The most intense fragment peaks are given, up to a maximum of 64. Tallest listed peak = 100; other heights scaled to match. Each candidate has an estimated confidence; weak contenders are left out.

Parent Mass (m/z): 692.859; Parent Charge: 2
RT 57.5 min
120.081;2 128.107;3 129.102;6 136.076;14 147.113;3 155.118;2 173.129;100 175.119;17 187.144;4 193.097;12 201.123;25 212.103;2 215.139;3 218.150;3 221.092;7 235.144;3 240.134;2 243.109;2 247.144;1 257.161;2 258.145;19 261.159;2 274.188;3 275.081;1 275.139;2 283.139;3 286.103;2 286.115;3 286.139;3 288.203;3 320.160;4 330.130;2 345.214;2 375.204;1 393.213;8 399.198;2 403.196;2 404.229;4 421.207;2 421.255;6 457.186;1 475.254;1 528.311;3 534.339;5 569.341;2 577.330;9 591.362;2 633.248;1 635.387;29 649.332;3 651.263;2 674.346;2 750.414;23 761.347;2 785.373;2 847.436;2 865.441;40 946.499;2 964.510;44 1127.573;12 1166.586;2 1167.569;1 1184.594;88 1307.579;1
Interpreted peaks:
- y1 +R, 175.12
- y2 +V, 274.19
- y3 +F, 421.26
- y4 +L, 534.34
- y5 +T, 635.39
- y6 +D, 750.41
- y7 +D, 865.44
- y8 +V, 964.51
- y9 +Y, 1127.57
- y10 +G, 1184.59
- b2 +TV, 201.12
- b3 +G, 258.15
- b4 +Y, 421.21
- y2-NH3, 257.16
- y3-NH3, 404.23
- y7-H2O, 847.44
- y8-H2O, 946.50
- y10-H2O, 1166.59
- y10-NH3, 1167.57
- b3-H2O, 240.13
- b4-H2O, 403.20
- a2, 173.13
- a4, 393.21
- internal-TL-CO, 187.14
- internal-GY-CO, 193.10
- internal-TL, 215.14
- internal-GY, 221.09
- internal-FV, 247.14
- internal-LF, 261.16
- internal-VGY, 320.16
- internal-VDD, 330.13
- F immonium, 120.08
- Y immonium, 136.08
Interpretation: TVGYVDDTLFVR
ID confidence: very strong, 99%
Lower-ranked matches: none in contention
Elemental formula: C63H97N15O20; Theoretical neutral mass: 1383.7034 Da; Matched intensity: 86%; Bonds covered: 10 of 11; Order not fixed by the main ion series: T1-V2

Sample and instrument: Sample from Homo sapiens. Sample details: clinical group: histologically normal; time: adult; material: CD4+ T cells; extract: basic reversed-phase peptide fractionation; method: basic reversed-phase fractionation, LTQ Orbitrap Elite; fraction: 08. Fragment ions were generated by HCD.